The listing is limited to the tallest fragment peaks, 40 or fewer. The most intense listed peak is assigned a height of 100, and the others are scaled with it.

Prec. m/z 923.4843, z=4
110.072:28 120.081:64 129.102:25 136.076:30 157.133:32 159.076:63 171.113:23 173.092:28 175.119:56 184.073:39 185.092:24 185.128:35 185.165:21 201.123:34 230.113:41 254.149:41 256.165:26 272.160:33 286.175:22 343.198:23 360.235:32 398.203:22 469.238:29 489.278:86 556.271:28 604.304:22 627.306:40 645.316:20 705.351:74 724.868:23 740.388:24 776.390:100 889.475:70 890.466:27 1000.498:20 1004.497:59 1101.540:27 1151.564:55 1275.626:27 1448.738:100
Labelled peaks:
175.12 y1 +R
360.24 y3 +GK
489.28 y4 +E
604.30 y5 +D
705.35 y6 +T
776.39 y7 +A
889.48 y8 +L
1004.50 y9 +D
1151.56 y10 +F
1448.74 y13 +PSL
724.87 y13++
159.08 b2 +TG
272.16 b3 +L
645.32 b8
254.15 b3-H2O
398.20 b5-H2O
556.27 b7-H2O
627.31 b8-H2O
740.39 b9-H2O
157.13 int AL-CO
171.11 int GL
173.09 int TA
185.09 int PS
185.13 int AL
201.12 int VT
230.11 int SAA
256.17 int AAL
286.18 int TAL
343.20 int SAAL
110.07 immonium H
120.08 immonium F
136.08 immonium Y
Candidate peptides:
* TGLGSSAALVTALTASLLSHYLDPSLFDLATDEGKR - 90%
Mods: none | Calculated mass: 3689.9152 Da | Error: -1.9 ppm | Explained intensity: 86% | Bonds covered: 13 of 35 | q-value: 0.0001 | Residues whose order the peaks leave open: T1-G2, G4-A8, L9-D23, P24-L26, G34-K35

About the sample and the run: Sample: Neurospora crassa. Experimental condition: strain: FGSC 2489; genotype: wild type; medium: Vogel's salts, pre-grown on 2% sucrose; treatment: glucomannodextrins; dose: 2 mM; time: 2 minute. Digestion of the proteins employed trypsin. Instrument for these spectra: Q Exactive.